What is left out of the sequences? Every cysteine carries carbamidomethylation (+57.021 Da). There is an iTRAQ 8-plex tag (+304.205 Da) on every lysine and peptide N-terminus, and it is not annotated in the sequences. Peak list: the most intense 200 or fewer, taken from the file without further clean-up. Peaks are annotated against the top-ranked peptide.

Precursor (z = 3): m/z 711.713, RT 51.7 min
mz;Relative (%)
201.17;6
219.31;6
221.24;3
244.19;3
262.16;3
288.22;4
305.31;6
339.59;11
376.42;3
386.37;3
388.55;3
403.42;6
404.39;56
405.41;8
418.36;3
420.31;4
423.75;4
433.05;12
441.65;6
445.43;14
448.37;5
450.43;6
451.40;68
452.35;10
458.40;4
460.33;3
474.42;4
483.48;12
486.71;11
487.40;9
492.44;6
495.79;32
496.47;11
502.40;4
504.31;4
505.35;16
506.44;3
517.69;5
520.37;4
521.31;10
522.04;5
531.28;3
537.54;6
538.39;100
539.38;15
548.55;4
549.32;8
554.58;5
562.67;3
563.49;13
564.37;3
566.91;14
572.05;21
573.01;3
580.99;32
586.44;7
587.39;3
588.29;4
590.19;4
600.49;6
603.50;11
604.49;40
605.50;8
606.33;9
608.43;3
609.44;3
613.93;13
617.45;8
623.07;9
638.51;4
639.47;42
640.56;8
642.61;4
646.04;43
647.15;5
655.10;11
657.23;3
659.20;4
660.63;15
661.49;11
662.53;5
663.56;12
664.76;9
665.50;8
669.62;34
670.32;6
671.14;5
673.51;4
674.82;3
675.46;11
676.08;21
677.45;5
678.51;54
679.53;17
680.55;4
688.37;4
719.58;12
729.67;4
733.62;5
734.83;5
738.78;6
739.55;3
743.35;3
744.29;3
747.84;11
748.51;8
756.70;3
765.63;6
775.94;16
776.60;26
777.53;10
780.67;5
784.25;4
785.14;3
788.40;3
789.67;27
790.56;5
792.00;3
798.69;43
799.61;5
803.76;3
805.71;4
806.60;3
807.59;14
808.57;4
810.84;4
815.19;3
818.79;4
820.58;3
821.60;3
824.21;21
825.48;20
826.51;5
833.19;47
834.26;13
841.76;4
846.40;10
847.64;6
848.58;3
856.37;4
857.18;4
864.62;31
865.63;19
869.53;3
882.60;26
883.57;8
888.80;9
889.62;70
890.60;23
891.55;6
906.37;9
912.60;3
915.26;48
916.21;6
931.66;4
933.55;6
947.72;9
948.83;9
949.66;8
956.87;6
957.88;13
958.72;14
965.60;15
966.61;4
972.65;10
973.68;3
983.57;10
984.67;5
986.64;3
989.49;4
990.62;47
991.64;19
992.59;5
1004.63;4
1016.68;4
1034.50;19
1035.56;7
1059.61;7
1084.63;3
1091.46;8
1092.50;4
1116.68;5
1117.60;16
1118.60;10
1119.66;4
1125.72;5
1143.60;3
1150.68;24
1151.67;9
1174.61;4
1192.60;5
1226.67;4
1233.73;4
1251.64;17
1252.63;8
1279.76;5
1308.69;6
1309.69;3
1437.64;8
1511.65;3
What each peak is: 404.39 (b1), 405.41 (b1 isotope), 451.40 (y1), 452.35 (y1 isotope), 483.48 (y7-H2O++), 495.79 (b7++), 505.35 (b2), 506.44 (b2 isotope), 520.37 (y2-H2O), 538.39 (y2), 539.38 (y2 isotope), 563.49 (y8-H2O++), 566.91 (b8-H2O++), 586.44 (b3-H2O), 587.39 (b3-H2O isotope), 604.49 (b3), 605.50 (b3 isotope), 617.45 (b9-H2O++), 623.07 (y9++), 639.47 (y3), 640.56 (y3 isotope), 646.04 (b10-H2O++), 655.10 (b10++), 678.51 (y4-H2O), 719.58 (b11++), 776.60 (b5), 777.53 (b5 isotope), 789.67 (b13-H2O++), 798.69 (b13++), 825.48 (y5), 826.51 (y5 isotope), 833.19 (b14-H2O++), 882.60 (y6), 883.57 (y6 isotope), 889.62 (b6), 890.60 (b6 isotope), 965.60 (y7-H2O), 972.65 (b7-H2O), 973.68 (b7-H2O isotope), 983.57 (y7), 984.67 (y7 isotope), 990.62 (b7), 991.64 (b7 isotope), 1143.60 (y8), 1150.68 (b8), 1151.67 (b8 isotope), 1251.64 (b9), 1252.63 (b9 isotope), 1308.69 (b10), 1309.69 (b10 isotope)
Best match: VTVGDITCTGEGTSK (confidence 0.99)
Modified residues: only the fixed ones
Formula: C75[13C]14H153N23[15N]2O32S
Explained intensity: 50%
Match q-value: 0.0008
From protein: Interferon-inducible double-stranded RNA-dependent protein kinase activator A (Prkra, Q4V8C7)
Residues: 70-84
Measured neutral mass: 2132.117 Da
Order not shown by the fragments: G4-D5

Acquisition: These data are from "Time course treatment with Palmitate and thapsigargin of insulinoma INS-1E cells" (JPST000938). The origin of the sample is Rattus rattus. Digestion: trypsin. MS instrument: LTQ Orbitrap Velos | fragmentation: CID. MS2 resolution: low (0.5 m/z tolerance).